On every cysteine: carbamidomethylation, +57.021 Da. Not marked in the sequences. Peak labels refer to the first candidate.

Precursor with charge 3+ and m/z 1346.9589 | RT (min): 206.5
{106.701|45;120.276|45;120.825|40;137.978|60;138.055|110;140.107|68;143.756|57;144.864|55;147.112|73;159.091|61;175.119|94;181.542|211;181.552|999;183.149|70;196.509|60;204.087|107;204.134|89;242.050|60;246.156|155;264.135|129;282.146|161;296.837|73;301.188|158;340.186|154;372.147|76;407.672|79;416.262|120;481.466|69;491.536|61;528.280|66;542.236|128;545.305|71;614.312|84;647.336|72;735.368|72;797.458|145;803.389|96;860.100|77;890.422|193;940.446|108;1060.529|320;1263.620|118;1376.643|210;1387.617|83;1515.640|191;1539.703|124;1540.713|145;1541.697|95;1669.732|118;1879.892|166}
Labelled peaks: 175.12 [y1]; 246.16 [y2]; 340.19 [PLE internal]; 416.26 [y4]; 528.28 [y5-17]; 545.31 [y5]; 647.34 [PTTVFT internal]; 803.39 [y7]; 890.42 [y8]; 1060.53 [y10]; 1376.64 [y13]; 1539.70 [y14]; 1540.71 [y14+i]
Rank 1: LFGGSSDLMDYDNVPTTVFTPLEYGCVGLSEEEAVAR
Reliability: probable, 90%
Not ruled out: none close
Modifications: only the fixed ones; Calculated mass: 4037.8551 Da; Bond coverage: 9 of 36; Precursor neutral mass: 4037.855 Da; Order taken from the database: L1-E23, G25-V27, G28-L29, A34-V35

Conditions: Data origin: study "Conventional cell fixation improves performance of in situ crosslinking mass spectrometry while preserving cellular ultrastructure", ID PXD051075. Species listed for the study: Escherichia coli and Homo sapiens. Recorded for this sample: strain: A549; material: cells; treatment: no fixation; dose: 1 mM labeling reagent; time: 30 min labeling; medium: Ham's F-12K with 10% FBS. Peptides were produced with trypsin as the protease. Peptides were fragmented with HCD and the spectra were recorded on Orbitrap Eclipse.